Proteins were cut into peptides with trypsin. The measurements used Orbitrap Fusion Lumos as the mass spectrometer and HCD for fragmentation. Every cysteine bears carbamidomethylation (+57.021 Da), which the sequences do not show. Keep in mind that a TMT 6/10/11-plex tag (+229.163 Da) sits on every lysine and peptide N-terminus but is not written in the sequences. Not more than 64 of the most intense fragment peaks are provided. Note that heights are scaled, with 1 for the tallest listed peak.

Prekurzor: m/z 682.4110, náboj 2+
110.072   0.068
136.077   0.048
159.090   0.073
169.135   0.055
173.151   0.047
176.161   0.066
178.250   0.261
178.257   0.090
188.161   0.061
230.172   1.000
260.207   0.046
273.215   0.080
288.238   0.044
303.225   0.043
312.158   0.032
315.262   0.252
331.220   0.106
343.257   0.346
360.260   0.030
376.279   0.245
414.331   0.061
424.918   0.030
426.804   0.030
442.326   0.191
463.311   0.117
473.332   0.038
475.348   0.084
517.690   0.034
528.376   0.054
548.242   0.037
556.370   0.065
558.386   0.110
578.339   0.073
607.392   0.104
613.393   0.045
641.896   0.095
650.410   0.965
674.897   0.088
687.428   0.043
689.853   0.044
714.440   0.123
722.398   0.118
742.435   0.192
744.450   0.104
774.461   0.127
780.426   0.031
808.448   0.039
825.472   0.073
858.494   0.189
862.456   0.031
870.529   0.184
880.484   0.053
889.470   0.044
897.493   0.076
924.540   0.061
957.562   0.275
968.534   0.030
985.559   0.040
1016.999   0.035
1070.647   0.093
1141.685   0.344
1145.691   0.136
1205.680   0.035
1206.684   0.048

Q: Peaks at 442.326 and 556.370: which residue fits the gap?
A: The difference is 114.044, which corresponds to asparagine (N), residue mass 114.043.

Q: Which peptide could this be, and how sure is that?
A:
1. IVNGEM(+15.99)VK | confident

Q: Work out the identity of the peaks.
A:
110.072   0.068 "n/a"
136.077   0.048 "n/a"
159.090   0.073 "n/a"
169.135   0.055 "n/a"
173.151   0.047 "n/a"
176.161   0.066 "n/a"
178.250   0.261 "n/a"
178.257   0.090 "n/a"
188.161   0.061 "n/a"
230.172   1.000 "cleaved tag"
260.207   0.046 "n/a"
273.215   0.080 "n/a"
288.238   0.044 "n/a"
303.225   0.043 "n/a"
312.158   0.032 "n/a"
315.262   0.252 "a1"
331.220   0.106 "n/a"
343.257   0.346 "b1"
360.260   0.030 "n/a"
376.279   0.245 "y1"
414.331   0.061 "a2"
424.918   0.030 "n/a"
426.804   0.030 "n/a"
442.326   0.191 "b2"
463.311   0.117 "n/a"
473.332   0.038 "n/a"
475.348   0.084 "y2"
517.690   0.034 "n/a"
528.376   0.054 "a3"
548.242   0.037 "n/a"
556.370   0.065 "b3"
558.386   0.110 "y3-CH4SO"
578.339   0.073 "n/a"
607.392   0.104 "n/a"
613.393   0.045 "b4"
641.896   0.095 "n/a"
650.410   0.965 "precursor-CH4SO(2+)"
674.897   0.088 "n/a"
687.428   0.043 "y4-CH4SO"
689.853   0.044 "n/a"
714.440   0.123 "a5"
722.398   0.118 "n/a"
742.435   0.192 "b5"
744.450   0.104 "y5-CH4SO"
774.461   0.127 "n/a"
780.426   0.031 "n/a"
808.448   0.039 "y5"
825.472   0.073 "b6-CH4SO"
858.494   0.189 "y6-CH4SO"
862.456   0.031 "n/a"
870.529   0.184 "n/a"
880.484   0.053 "n/a"
889.470   0.044 "b6"
897.493   0.076 "n/a"
924.540   0.061 "b7-CH4SO"
957.562   0.275 "y7-CH4SO"
968.534   0.030 "n/a"
985.559   0.040 "n/a"
1016.999   0.035 "n/a"
1070.647   0.093 "n/a"
1141.685   0.344 "n/a"
1145.691   0.136 "n/a"
1205.680   0.035 "n/a"
1206.684   0.048 "n/a"

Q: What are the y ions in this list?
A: y1, y2 and y5.

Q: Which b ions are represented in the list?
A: b1, b2, b3, b4, b5 and b6.